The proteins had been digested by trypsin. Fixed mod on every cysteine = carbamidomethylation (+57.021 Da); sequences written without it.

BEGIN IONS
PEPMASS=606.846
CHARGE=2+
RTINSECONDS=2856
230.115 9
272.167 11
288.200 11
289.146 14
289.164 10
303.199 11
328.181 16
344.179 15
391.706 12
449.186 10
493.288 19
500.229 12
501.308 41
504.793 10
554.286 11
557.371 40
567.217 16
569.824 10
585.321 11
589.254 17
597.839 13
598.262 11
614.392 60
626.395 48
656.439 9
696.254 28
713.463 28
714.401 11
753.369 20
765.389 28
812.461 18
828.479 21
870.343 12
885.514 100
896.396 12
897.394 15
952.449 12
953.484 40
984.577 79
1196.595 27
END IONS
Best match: VEVGDVILVNR - almost certain, 99%
Modifications: none; Chemical formula: C53H93N15O17; Intensity explained: 42%; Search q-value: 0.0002; Order taken from the database: V1-E2, L8-V9, N10-R11
Ion assignments: 289.164 is y2, 328.181 is b3, 500.229 is b5, 501.308 is y4, 597.839 is parent-H2O²⁺, 614.392 is y5, 713.463 is y6, 828.479 is y7, 885.514 is y8, 984.577 is y9